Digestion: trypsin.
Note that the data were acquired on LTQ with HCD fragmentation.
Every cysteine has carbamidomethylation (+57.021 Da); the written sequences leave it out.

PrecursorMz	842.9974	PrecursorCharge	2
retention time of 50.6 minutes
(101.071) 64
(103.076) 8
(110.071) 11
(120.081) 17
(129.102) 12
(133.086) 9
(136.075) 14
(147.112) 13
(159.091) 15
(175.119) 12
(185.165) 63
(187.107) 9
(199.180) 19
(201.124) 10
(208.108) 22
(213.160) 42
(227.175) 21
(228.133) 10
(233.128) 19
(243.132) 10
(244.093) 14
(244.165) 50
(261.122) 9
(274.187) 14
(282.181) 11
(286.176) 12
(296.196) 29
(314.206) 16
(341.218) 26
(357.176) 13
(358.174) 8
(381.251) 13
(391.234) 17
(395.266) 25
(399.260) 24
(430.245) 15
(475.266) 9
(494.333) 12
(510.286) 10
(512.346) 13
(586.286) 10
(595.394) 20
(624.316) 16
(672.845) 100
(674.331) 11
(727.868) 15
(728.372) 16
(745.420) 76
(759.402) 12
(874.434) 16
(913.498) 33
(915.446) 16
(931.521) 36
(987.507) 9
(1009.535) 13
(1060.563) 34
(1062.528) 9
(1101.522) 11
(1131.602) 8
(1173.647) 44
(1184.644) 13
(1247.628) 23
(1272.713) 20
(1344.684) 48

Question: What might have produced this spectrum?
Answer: ILSVVLESVPVSSSIR (confidence 0.99)

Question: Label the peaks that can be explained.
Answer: [(745.420, "y7"), (1173.647, "y11"), (931.521, "y9"), (1060.563, "y10"), (296.196, "b3-18"), (395.266, "b4-18"), (399.260, "int(LSVV)"), (227.175, "b2"), (1272.713, "y12"), (199.180, "a2"), (314.206, "b3"), (512.346, "b5"), (494.333, "b5-18"), (175.119, "y1"), (286.176, "int(SVV)")]
Apparently also in the isolation window: LVQPPYIDSIEWPK/2 at m/z 842.95, with y1 147.112, b2 213.160, y2 244.165, b3 341.218, y3 430.245, y6 759.402, y7 874.434, y10 1247.628, y11 1344.684